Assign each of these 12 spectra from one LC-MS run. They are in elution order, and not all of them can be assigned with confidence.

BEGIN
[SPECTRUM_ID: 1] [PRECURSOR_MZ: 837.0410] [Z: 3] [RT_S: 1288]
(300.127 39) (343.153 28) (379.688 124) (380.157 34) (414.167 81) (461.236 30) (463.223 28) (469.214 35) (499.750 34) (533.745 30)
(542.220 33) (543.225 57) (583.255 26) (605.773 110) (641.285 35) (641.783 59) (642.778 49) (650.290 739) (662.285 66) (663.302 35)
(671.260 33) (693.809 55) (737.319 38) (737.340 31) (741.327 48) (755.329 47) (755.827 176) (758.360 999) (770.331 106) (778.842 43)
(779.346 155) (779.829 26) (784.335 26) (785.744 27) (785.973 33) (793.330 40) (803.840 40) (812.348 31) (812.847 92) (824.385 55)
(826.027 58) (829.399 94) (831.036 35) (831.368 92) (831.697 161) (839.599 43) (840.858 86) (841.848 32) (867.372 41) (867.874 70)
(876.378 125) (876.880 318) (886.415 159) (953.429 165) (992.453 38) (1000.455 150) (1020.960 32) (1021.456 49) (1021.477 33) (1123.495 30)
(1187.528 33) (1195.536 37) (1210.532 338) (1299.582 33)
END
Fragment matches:
| m/z | ion |
|---|---|
| 758.360 | y7 |
| 379.688 | y7++ |
| 829.399 | y8 +A |
| 886.415 | y9 +G |
| 1000.455 | y10 +N |
| 1299.582 | y13 +P[Oxidation]GE |
| 650.290 | y13++ |
| 693.809 | y14++ +S |
| 778.842 | y16++ +P[Oxidation]G |
| 992.453 | y20++ |
| 1020.960 | y21++ +G |
| 824.385 | b10 |
| 953.429 | b11 +E |
| 533.745 | b12++ +P[Oxidation] |
| 1123.495 | b13 +G |
| 1210.532 | b14 +S |
| 605.773 | b14++ |
| 662.285 | b15++ +P[Oxidation] |
| 755.329 | b17++ +GE |
| 812.348 | b18++ +N |
| 840.858 | b19++ +G |
| 876.378 | b20++ +A |
| 741.327 | y7-NH3 |
| 641.285 | y13-H2O++ |
| 641.783 | y13-NH3++ |
| 770.331 | y16-NH3++ |
| 380.157 | b5-H2O |
| 803.840 | b18-NH3++ |
| 867.372 | b20-H2O++ |
| 867.874 | b20-NH3++ |
| 831.036 | precursor-H2O+++ |
| 831.368 | precursor-NH3+++ |
| 542.220 | internal P[Oxidation]GENGA |
| 831.697 | precursor-NH3+++ isotope |
| 1021.456 | y21++ isotope |
Proposed sequence: GDAGPAGP[Oxidation]KGEP[Oxidation]GSP[Oxidation]GENGAP[Oxidation]GQMGPR (25%); alternatively GDAGPAGP[Oxidation]KGEP[Oxidation]GSP[Oxidation]GENGAPGQM[Oxidation]GPR (5%)
Same sequence; the site is what is uncertain.
Observed mass: 2508.101 Da

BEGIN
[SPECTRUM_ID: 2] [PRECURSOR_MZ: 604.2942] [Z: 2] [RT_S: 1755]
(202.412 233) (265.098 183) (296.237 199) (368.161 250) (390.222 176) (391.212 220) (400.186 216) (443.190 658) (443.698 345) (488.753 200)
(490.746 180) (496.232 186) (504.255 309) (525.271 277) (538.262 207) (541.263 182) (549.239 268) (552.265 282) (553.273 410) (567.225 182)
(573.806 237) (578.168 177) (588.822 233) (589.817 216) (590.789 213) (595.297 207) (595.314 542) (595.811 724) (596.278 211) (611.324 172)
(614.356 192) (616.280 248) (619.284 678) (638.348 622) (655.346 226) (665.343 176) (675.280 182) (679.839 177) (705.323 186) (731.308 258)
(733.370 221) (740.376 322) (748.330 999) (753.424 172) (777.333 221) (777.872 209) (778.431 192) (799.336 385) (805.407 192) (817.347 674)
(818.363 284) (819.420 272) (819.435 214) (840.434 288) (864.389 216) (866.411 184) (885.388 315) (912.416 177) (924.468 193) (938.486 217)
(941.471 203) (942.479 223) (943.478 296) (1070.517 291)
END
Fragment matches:
| m/z | ion |
|---|---|
| 840.434 | y7 |
| 941.471 | y8 +T |
| 1070.517 | y9 +E |
| 368.161 | b3 +HET |
| 616.280 | b5 +TF |
| 817.347 | b7 +NS |
| 799.336 | b7-H2O |
| 912.416 | b8-H2O |
| 595.297 | precursor-H2O++ |
| 942.479 | y8 isotope |
Proposed sequence: HETTFNSIMK (99%)
Intensity explained: 16%; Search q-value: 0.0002; Observed mass: 1206.574 Da; Stretches of unproven order: T4-F5, N6-S7, I8-K10

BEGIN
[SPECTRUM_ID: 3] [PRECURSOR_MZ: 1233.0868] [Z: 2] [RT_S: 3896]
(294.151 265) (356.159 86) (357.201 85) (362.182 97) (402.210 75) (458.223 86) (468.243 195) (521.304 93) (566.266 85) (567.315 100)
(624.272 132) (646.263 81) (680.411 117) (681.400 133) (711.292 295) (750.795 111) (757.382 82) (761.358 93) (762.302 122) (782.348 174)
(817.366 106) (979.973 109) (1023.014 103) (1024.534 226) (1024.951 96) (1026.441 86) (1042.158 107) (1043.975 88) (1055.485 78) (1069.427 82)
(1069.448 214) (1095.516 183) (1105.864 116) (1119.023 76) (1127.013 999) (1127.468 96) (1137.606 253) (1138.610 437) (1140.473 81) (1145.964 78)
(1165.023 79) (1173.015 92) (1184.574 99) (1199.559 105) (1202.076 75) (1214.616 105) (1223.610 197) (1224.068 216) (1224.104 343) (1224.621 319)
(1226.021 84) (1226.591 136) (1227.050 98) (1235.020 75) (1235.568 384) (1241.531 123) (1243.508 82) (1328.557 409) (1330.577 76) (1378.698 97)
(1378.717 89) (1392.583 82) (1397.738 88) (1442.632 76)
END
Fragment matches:
| m/z | ion |
|---|---|
| 294.151 | y2 +M[Oxidation]K |
| 624.272 | y6 |
| 711.292 | y7 +S |
| 782.348 | y8 +A |
| 1069.448 | y11 +GTE |
| 1140.473 | y12 +A |
| 1241.531 | y13 +T |
| 1328.557 | y14 +S |
| 1127.013 | y23++ |
| 567.315 | b6 |
| 1024.534 | b10 |
| 1137.606 | b11 +I |
| 1378.717 | b14-H2O |
| 1224.068 | precursor-H2O++ |
| 458.223 | internal LSEQ |
| 468.243 | internal PAADL |
Proposed sequence: VIPAADLSEQISTAGTEASGTGN[Deamidated]M[Oxidation]K (85%)
Intensity explained: 40%; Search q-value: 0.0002; Observed mass: 2464.159 Da; Stretches of unproven order: V1-I2, P3-D6, L7-Q10, G15-E17, G20-N23, M24-K25

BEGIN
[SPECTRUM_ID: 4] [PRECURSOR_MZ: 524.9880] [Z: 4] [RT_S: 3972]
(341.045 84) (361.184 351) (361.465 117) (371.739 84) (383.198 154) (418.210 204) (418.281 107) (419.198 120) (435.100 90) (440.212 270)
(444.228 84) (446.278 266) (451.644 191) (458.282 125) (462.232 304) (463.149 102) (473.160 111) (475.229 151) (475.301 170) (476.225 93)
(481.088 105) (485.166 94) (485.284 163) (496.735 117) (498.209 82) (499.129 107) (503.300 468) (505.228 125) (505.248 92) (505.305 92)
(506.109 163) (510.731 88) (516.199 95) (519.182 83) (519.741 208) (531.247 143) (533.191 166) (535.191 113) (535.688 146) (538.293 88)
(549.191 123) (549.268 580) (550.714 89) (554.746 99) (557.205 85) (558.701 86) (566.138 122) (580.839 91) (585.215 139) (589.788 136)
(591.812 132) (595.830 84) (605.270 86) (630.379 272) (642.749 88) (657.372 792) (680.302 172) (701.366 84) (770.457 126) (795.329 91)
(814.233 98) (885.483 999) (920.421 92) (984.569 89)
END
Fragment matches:
| m/z | ion |
|---|---|
| 361.184 | y3 +GER |
| 462.232 | y4 +T |
| 549.268 | y5 +S |
| 680.302 | y6 +M |
| 473.160 | y8++ +PD[Cation:Fe] |
| 557.205 | y10++ +PA |
| 446.278 | b4 |
| 503.300 | b5 +G |
| 657.372 | b7 +PG |
| 770.457 | b8 +I |
| 885.483 | b9 +D |
| 984.569 | b10 +V |
| 444.228 | y4-H2O |
| 531.247 | y5-H2O |
| 485.284 | b5-H2O |
| 418.281 | a4 |
| 475.301 | a5 |
Proposed sequence: KGFIGPGIDVPAPDMSTGER with an iron(III) ion in place of three protons (+52.911 Da); the site is not settled (90%)
Source protein: Glutamate dehydrogenase 1, mitochondrial (GLUD1, P00367); Observed mass: 2095.923 Da

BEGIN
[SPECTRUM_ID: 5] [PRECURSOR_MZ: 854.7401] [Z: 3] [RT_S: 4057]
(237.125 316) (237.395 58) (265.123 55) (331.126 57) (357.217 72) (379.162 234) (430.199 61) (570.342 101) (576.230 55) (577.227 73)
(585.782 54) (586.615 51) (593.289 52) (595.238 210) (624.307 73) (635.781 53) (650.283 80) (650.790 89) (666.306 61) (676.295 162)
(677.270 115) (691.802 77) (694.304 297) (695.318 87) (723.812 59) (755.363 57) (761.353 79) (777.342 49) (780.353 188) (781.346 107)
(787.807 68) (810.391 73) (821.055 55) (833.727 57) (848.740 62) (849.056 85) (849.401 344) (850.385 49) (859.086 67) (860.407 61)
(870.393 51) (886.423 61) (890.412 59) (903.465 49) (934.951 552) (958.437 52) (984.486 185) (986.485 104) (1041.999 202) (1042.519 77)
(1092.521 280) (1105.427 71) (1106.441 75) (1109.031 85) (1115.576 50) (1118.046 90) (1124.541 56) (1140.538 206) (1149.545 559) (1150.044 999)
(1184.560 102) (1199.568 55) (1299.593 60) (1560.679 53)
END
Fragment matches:
| m/z | ion |
|---|---|
| 1184.560 | y10 |
| 650.283 | y11++ +N[Deamidated] |
| 723.812 | y12++ +M[Oxidation] |
| 780.353 | y13++ +L |
| 886.423 | y15++ +LV |
| 934.951 | y16++ +P |
| 984.486 | y17++ +V |
| 1041.999 | y18++ +D |
| 1092.521 | y19++ +T |
| 1149.545 | y20++ +N |
| 821.055 | y21+++ +Y |
| 265.123 | b2 +TY |
| 379.162 | b3 +N |
| 595.238 | b5 +TD |
| 694.304 | b6 +V |
| 1140.538 | y20-H2O++ |
| 577.227 | b5-H2O |
| 676.295 | b6-H2O |
| 677.270 | b6-NH3 |
| 986.485 | b9-NH3 |
| 237.125 | a2 |
| 666.306 | a6 |
| 848.740 | precursor-H2O+++ |
| 849.056 | precursor-NH3+++ |
| 331.126 | internal NTD |
| 650.790 | y11++ isotope |
| 1150.044 | y20++ isotope |
Proposed sequence: TYNTDVPLVLM[Oxidation]N[Deamidated]SFNTDEDTKK (75%); alternatively TYNTDVPLVLM[Oxidation]NSFN[Deamidated]TDEDTKK (15%)
Same sequence; the site is what is uncertain.
Source protein: UTP--glucose-1-phosphate uridylyltransferase (UGP2, Q16851); Observed mass: 2561.198 Da

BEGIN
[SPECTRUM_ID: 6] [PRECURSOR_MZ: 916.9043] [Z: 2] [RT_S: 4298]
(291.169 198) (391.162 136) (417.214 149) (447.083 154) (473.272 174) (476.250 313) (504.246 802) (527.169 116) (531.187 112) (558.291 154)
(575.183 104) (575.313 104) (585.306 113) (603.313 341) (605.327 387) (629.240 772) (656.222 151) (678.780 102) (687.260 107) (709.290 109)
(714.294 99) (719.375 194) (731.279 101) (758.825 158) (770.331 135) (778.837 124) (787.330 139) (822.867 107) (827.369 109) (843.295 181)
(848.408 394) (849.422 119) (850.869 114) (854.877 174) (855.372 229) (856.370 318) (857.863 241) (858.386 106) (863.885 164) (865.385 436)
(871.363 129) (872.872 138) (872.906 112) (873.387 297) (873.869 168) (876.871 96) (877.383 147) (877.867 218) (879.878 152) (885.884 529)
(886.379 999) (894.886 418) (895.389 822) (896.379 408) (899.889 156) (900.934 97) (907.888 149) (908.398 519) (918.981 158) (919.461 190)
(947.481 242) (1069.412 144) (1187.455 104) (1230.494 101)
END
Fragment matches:
| m/z | ion |
|---|---|
| 291.169 | y3 +GSK |
| 605.327 | y7 |
| 719.375 | y8 +N |
| 848.408 | y9 +E |
| 947.481 | y10 +V |
| 1230.494 | y12 +TE[Cation:Fe] |
| 391.162 | b4 |
| 504.246 | b5 +L |
| 603.313 | b6 +V |
| 473.272 | y5-H2O |
| 879.878 | y17-NH3++ |
| 585.306 | b6-H2O |
| 476.250 | a5 |
| 907.888 | precursor-H2O++ |
| 908.398 | precursor-NH3++ |
Proposed sequence: GADFLVTEVENGGSLGSK and an iron(III) ion in place of three protons (+52.911 Da), position not fixed by the fragments (40%)
Observed mass: 1831.794 Da

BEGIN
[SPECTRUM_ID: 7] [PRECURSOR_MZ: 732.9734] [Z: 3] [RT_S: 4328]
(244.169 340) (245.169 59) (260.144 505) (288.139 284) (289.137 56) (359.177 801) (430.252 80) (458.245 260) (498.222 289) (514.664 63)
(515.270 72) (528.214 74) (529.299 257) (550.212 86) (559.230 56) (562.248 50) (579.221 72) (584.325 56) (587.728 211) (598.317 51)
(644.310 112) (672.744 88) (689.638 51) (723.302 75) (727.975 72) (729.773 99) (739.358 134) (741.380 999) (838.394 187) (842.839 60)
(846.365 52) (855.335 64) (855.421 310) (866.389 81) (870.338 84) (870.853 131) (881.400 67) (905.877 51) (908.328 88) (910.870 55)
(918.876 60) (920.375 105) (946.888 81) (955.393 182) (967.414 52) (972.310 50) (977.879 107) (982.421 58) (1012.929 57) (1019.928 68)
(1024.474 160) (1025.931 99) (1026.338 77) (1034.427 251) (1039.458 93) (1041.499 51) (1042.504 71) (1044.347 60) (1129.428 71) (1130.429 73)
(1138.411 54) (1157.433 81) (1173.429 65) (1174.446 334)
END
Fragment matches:
| m/z | ion |
|---|---|
| 244.169 | y2 +PK |
| 529.299 | y5 +GID |
| 741.380 | y7 +PD |
| 855.421 | y8 +N |
| 1041.499 | y9 +W |
| 870.338 | y16++ |
| 955.393 | y18++ +AV |
| 288.139 | b2 +C[Propionamide]I |
| 359.177 | b3 +A |
| 458.245 | b4 +V |
| 515.270 | b5 +G |
| 644.310 | b6 +E |
| 838.394 | y8-NH3 |
| 1024.474 | y9-NH3 |
| 910.870 | y17-H2O++ |
| 946.888 | y18-NH3++ |
| 1138.411 | b11-H2O |
| 260.144 | a2 |
| 430.252 | a4 |
| 498.222 | internal PDGID |
Proposed sequence: C[Propionamide]IAVGESDGSIWNPDGIDPK, carrying an iron(III) ion in place of three protons (+52.911 Da) at an undetermined site (90%)
Observed mass: 2195.898 Da

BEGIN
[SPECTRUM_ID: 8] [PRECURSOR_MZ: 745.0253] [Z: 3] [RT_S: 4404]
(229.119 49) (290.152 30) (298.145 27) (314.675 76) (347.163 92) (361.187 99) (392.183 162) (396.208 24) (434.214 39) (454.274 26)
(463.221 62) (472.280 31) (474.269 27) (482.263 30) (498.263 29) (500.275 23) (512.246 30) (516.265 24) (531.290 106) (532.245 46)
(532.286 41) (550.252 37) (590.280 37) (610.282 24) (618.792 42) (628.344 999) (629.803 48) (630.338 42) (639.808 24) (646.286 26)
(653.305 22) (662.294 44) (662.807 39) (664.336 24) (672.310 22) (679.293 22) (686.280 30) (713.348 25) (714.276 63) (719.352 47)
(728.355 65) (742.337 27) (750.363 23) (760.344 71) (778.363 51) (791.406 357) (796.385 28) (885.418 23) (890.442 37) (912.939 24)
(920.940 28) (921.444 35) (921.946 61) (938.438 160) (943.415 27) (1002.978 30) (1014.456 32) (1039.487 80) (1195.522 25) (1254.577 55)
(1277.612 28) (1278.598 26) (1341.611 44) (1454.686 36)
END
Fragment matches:
| m/z | ion |
|---|---|
| 361.187 | y3 +ADR |
| 474.269 | y4 +I |
| 531.290 | y5 +G |
| 628.344 | y6 +P |
| 314.675 | y6++ |
| 791.406 | y7 +Y |
| 396.208 | y7++ |
| 921.444 | y18++ |
| 1002.978 | y19++ +Y |
| 229.119 | b2 +DL |
| 392.183 | b3 +Y |
| 463.221 | b4 +A |
| 912.939 | y18-NH3++ |
| 921.946 | y18++ isotope |
Proposed sequence: DLYANTVLSGGSTM[Dioxidation]YPGIADR (80%)
Observed mass: 2232.054 Da

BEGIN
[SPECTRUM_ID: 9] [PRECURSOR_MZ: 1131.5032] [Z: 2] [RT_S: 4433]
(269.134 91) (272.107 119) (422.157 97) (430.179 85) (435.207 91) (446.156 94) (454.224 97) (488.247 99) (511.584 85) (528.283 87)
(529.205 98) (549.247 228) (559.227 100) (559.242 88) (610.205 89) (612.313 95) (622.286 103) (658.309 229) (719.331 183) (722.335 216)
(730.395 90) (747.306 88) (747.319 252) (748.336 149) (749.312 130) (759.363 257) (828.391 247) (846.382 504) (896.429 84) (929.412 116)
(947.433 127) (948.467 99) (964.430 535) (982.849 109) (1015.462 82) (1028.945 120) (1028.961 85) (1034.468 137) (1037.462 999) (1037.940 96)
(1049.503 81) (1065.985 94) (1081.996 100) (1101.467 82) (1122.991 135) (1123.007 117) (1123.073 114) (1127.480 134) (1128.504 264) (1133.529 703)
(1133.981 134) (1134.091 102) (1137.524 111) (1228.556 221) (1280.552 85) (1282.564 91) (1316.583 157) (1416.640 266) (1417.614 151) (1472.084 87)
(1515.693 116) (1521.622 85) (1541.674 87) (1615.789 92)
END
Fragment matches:
| m/z | ion |
|---|---|
| 435.207 | y3 +MER |
| 549.247 | y4 +N |
| 964.430 | y8 |
| 1127.480 | y9 +Y |
| 1228.556 | y10 +T |
| 1416.640 | y12 +TS |
| 1515.693 | y13 +V |
| 1037.462 | y17++ |
| 747.319 | b6 |
| 846.382 | b7 +V |
| 947.433 | b8 +T |
| 1034.468 | b9 +S |
| 1541.674 | b13 |
| 1028.945 | y17-NH3++ |
| 828.391 | b7-H2O |
| 929.412 | b8-H2O |
| 1280.552 | b11-H2O |
| 1122.991 | precursor-NH3++ |
| 272.107 | internal PC[Propionamide] |
| 446.156 | internal PC[Propionamide]C[Propionamide] |
| 559.242 | internal PC[Propionamide]C[Propionamide]I |
| 658.309 | internal PC[Propionamide]C[Propionamide]IV |
Proposed sequence: TSPC[Propionamide]C[Propionamide]IVTSTYGWTANMER (99%)
Intensity explained: 48%; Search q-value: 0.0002; Source protein: Heat shock protein HSP 90-alpha (HSP90AA1, P07900); Observed mass: 2260.992 Da; Stretches of unproven order: T1-S2, P3-I6, G12-W13, T14-A15, M17-R19

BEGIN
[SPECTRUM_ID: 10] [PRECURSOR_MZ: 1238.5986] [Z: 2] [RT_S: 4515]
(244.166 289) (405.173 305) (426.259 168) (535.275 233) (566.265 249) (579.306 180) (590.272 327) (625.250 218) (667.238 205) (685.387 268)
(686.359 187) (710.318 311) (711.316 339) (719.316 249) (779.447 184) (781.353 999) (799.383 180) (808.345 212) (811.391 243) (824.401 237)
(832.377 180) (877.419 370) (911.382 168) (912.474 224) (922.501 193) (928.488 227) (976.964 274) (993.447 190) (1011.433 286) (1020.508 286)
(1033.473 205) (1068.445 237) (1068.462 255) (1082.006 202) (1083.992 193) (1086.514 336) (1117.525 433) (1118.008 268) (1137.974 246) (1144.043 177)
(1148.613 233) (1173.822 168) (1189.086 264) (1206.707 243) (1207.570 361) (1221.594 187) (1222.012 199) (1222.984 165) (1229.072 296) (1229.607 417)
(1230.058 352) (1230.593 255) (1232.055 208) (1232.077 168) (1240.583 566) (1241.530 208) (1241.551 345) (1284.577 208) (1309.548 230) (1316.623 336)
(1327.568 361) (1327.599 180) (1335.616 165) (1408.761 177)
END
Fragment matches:
| m/z | ion |
|---|---|
| 566.265 | y5 |
| 710.318 | y7 +SG |
| 781.353 | y8 +A |
| 1011.433 | y10 +TE |
| 1068.462 | y11 +G |
| 1327.568 | y14 +STA |
| 1083.992 | y22++ |
| 1189.086 | y24++ +IP |
| 579.306 | b6 |
| 993.447 | y10-H2O |
| 1309.548 | y14-H2O |
| 1229.607 | precursor-H2O++ |
Proposed sequence: VIPAT[Dehydrated]DLSEQISTAGTEASGTGNM[Oxidation]K (10%); alternatively VIPATDLS[Dehydrated]EQISTAGTEASGTGNM[Oxidation]K (10%); alternatively VIPATD[Dehydrated]LSEQISTAGTEASGTGNM[Oxidation]K (10%); alternatively VIPATDLSE[Dehydrated]QISTAGTEASGTGNM[Oxidation]K (5%)
Same sequence; the site is what is uncertain.
Observed mass: 2475.183 Da

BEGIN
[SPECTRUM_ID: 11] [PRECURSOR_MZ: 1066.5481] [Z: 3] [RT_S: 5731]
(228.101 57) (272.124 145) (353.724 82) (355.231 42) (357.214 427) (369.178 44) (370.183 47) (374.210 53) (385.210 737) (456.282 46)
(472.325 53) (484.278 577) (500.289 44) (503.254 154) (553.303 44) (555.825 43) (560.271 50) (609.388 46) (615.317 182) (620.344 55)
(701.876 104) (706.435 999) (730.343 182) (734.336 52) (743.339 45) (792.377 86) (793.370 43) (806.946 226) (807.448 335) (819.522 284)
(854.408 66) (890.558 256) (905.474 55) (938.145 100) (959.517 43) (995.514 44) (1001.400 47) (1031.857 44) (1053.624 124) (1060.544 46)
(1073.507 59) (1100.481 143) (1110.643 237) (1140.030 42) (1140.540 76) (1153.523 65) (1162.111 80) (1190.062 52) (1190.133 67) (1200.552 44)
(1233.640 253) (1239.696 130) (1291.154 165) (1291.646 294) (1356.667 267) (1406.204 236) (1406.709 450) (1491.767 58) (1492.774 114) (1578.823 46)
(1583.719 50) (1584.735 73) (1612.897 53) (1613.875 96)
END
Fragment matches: no ion series assigned
Proposed sequence: none found
Observed mass: 3196.622 Da

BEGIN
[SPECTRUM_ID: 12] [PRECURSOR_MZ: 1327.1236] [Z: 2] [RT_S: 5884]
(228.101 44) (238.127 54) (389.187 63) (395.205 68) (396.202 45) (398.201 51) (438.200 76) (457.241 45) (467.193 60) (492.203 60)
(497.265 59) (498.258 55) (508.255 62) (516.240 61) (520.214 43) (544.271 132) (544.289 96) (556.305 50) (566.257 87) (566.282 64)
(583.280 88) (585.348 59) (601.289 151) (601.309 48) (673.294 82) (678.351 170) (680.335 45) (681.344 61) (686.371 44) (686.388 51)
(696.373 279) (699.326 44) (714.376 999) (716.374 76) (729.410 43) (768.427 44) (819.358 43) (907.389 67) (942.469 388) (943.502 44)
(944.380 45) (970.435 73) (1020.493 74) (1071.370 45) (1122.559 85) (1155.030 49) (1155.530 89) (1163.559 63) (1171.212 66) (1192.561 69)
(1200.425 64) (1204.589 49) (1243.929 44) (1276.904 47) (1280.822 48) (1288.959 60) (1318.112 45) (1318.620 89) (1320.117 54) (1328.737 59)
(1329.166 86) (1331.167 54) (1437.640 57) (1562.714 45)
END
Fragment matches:
| m/z | ion |
|---|---|
| 395.205 | y3 +GYR |
| 673.294 | y5 +YD |
| 907.389 | y7 +SF |
| 1192.561 | y10 +TAL |
| 970.435 | y16++ |
| 1155.030 | y20++ |
| 1204.589 | y21++ +V |
| 544.271 | b6 |
| 601.289 | b7 +G |
| 714.376 | b8 +I |
| 942.469 | b10 +PM |
| 1562.714 | b15 |
| 228.101 | b3-H2O |
| 583.280 | b7-H2O |
| 696.373 | b8-H2O |
| 1318.112 | precursor-H2O++ |
| 1318.620 | precursor-NH3++ |
| 1155.530 | y20++ isotope |
Proposed sequence: STGVQAGIPMPC[Propionamide]FTTALSFYDGYR (99%)
Intensity explained: 50%; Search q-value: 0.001; Source protein: 6-phosphogluconate dehydrogenase, decarboxylating (PGD, P52209); Observed mass: 2652.233 Da; Stretches of unproven order: S1-G3, Q5-A6, P9-M10, P11-T14, A16-L17, S18-F19, Y20-D21, G22-R24

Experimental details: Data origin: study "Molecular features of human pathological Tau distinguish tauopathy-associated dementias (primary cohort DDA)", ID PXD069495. The sample was obtained from Homo sapiens. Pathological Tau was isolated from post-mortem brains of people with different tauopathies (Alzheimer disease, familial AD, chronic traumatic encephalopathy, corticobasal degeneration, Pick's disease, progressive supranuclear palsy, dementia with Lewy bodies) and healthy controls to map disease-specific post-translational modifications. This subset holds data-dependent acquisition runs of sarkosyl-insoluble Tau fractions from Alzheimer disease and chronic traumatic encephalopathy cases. The sample: material: cerebral cortex; clinical group: Alzheimer disease; extract: sarkosyl-insoluble fraction. Digestion of the proteins employed trypsin. The instrument was timsTOF Pro.